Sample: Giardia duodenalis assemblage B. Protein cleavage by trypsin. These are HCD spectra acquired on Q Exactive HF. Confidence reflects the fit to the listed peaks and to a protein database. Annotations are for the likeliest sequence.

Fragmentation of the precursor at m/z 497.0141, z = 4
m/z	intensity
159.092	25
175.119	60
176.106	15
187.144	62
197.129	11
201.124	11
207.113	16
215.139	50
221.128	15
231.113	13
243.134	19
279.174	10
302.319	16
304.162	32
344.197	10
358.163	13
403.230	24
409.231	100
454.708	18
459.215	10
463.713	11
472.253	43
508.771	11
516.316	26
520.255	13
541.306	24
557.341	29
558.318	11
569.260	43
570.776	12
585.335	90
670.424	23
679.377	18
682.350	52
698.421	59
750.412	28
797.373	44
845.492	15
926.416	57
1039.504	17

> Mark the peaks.
| m/z | ion |
|---|---|
| 175.119 | y1 +R |
| 409.231 | y3 +PH |
| 569.260 | y4 +C(+57.02) |
| 682.350 | y5 +L |
| 797.373 | y6 +D |
| 926.416 | y7 +E |
| 463.713 | y7 2+ |
| 1039.504 | y8 +L |
| 520.255 | y8 2+ |
| 570.776 | y9 2+ +T |
| 472.253 | b4 |
| 585.335 | b5 +I |
| 698.421 | b6 +L |
| 845.492 | b7 +F |
| 454.708 | y7-H2O 2+ |
| 557.341 | a5 |
| 670.424 | a6 |
| 187.144 | int. TI-CO |
| 197.129 | int. TI-H2O |
| 215.139 | int. TI |
| 243.134 | int. LE |
| 358.163 | int. LED |

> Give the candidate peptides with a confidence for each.
VRDTILFTLEDLC(+57.02)PHR - 99%

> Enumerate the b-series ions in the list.
b4, b5, b6 and b7.

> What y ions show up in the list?
y1, y3, y4, y5, y6, y7, y8 and y9.

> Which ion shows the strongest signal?
The ion observed at m/z 409.231 is y3. It represents the last 3 residues (PHR), charge 1+.

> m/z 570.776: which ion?
The identity of the m/z 570.776 peak is y9 2+: the last 9 residues (TLEDLCPHR), charge 2+.